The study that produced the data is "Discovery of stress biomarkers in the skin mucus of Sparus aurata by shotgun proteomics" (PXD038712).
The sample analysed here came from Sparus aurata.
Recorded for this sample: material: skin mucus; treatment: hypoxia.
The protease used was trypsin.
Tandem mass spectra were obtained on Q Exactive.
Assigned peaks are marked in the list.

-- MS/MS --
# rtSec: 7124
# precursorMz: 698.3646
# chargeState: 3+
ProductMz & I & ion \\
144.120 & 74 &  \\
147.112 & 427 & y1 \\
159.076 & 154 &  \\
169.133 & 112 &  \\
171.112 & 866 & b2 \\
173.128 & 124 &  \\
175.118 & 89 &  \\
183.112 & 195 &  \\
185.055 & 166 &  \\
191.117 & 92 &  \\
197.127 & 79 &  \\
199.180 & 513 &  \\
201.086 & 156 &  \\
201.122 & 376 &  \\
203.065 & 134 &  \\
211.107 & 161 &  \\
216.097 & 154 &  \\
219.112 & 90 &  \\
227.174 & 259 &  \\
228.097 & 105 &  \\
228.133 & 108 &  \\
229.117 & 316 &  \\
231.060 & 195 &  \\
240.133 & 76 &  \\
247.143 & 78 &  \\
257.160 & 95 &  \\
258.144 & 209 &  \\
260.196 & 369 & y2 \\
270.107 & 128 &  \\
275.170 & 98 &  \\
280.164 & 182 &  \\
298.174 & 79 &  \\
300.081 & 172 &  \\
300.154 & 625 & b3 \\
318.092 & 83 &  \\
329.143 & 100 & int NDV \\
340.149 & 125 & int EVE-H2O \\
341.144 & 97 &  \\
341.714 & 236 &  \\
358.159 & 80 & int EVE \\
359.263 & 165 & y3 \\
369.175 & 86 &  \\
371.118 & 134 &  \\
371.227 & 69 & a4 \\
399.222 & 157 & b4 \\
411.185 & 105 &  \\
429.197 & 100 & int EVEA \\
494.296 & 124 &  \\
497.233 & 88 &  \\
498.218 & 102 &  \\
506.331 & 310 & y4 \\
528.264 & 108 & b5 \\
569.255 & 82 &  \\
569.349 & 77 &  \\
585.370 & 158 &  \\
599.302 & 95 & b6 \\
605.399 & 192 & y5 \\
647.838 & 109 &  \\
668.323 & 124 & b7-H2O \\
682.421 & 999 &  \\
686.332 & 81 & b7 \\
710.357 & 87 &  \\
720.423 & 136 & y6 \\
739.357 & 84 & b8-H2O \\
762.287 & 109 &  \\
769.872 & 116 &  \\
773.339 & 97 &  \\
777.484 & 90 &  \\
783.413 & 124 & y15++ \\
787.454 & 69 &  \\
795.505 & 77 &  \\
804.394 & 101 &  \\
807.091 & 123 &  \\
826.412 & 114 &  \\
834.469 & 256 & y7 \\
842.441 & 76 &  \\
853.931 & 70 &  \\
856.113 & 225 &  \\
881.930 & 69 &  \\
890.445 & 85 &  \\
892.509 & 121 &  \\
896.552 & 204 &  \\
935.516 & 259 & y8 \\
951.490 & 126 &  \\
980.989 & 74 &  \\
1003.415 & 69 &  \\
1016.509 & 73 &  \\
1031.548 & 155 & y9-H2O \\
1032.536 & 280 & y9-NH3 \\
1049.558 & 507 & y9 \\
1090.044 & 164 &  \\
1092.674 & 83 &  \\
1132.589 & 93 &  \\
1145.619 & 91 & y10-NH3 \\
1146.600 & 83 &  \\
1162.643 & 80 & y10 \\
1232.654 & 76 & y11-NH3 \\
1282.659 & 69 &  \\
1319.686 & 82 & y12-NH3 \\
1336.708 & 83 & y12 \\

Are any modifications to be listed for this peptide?
No.

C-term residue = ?
Lysine (K).

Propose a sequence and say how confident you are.
AVEVEASASSLNTNDVFVLK - almost certain, 99%

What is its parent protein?
Scinderin like b (scinlb, A0A671XTT5), residues 569 to 588.

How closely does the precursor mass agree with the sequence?
The calculated m/z equals 698.3635; accordingly, the error equals +1.5 ppm.

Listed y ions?
y1, y2, y3, y4, y5, y6, y7, y8, y9, y10, y12 and y15.